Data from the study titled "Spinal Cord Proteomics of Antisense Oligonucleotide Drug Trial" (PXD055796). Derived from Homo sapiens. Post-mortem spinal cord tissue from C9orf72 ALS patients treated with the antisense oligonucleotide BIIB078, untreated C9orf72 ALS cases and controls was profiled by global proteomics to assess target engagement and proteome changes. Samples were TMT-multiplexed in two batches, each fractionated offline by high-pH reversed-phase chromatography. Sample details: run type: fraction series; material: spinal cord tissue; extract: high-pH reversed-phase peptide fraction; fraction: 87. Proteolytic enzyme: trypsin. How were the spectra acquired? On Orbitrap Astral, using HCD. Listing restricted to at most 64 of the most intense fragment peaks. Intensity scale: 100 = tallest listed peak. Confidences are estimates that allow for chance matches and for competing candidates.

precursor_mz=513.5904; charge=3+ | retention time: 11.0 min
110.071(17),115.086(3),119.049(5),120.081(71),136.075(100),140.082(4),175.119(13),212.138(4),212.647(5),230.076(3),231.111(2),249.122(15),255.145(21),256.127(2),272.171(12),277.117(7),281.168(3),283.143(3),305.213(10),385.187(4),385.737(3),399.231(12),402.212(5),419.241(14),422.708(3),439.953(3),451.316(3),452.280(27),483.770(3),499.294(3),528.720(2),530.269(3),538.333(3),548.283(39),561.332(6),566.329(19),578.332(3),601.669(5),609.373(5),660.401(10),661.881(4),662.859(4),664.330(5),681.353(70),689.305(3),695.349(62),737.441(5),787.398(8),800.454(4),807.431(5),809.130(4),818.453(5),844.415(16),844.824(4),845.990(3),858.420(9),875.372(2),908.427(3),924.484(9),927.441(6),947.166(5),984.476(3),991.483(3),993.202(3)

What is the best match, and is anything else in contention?
(+304.21)-FNDYFEFPR
Chance of being right: 0.99

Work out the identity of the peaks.
175.12 [y1] | 272.17 [y2] | 419.24 [y3] | 548.28 [y4] | 695.35 [y5] | 858.42 [y6] | 452.28 [b1] | 566.33 [b2] | 681.35 [b3] | 844.42 [b4] | 991.48 [b5] | 255.15 [y2-NH3] | 402.21 [y3-NH3] | 530.27 [y4-H2O] | 664.33 [b3-NH3] | 538.33 [a2] | 230.08 [internal ND] | 249.12 [internal FE-CO] | 277.12 [internal FE] | 120.08 [imm. F] | 136.08 [imm. Y] | 305.21 [whole tag]

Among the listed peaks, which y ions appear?
y1, y2, y3, y4, y5 and y6.

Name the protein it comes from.
Ubiquitin carboxyl-terminal hydrolase 9X (USP9X, Q93008), residues 1812 to 1820 (not unique: other genes encoding it, 1).

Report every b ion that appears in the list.
b1, b2, b3, b4 and b5.

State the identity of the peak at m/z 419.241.
At m/z 419.241 the ion is y3, which denotes the last 3 residues (FPR), charge 1+.